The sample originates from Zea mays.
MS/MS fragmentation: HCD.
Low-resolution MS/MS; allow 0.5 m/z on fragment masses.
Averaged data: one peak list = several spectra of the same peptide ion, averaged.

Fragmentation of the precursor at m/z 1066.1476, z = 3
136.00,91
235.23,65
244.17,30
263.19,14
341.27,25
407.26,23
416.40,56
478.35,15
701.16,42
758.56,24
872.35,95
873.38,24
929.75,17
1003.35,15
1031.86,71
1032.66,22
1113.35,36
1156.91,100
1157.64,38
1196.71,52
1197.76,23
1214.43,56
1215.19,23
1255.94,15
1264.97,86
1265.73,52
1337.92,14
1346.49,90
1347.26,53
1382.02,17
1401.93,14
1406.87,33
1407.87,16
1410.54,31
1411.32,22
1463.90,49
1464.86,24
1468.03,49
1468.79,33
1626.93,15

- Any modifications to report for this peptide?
  None.

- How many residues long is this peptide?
  Length: 27 residues.

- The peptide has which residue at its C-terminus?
  Arginine (R).

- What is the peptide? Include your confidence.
  YVDGAYTDSYGFDNIDEWGRPFPDLQR
Estimated probability: 99%

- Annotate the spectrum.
    1156.91 y19^2
  872.35 y7
  136.00 immonium Y
  1346.49 y22^2
  1264.97 y21^2
  1031.86 y17^2
  235.23 a2
  1214.43 y20^2
  416.40 y3
  1468.03 y25^2
  701.16 y11^2
  1113.35 y18^2
  1410.54 y24^2
  873.38 y7 iso1
  758.56 y12^2
  407.26 a4
  1382.02 y23^2 or b24-18^2
  929.75 y15^2
  1255.94 y21-18^2 or y21-17^2
  1003.35 y16^2
  263.19 b2
  1401.93 y24-17^2
  1337.92 y22-17^2

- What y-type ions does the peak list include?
  y3, y7, y11, y12, y15, y16, y17, y18, y19, y20, y21, y22, y24 and y25.

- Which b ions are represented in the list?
  b2.

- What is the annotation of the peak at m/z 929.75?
  m/z 929.75 is identified as y15^2, representing the last 15 residues (DNIDEWGRPFPDLQR), charge 2+.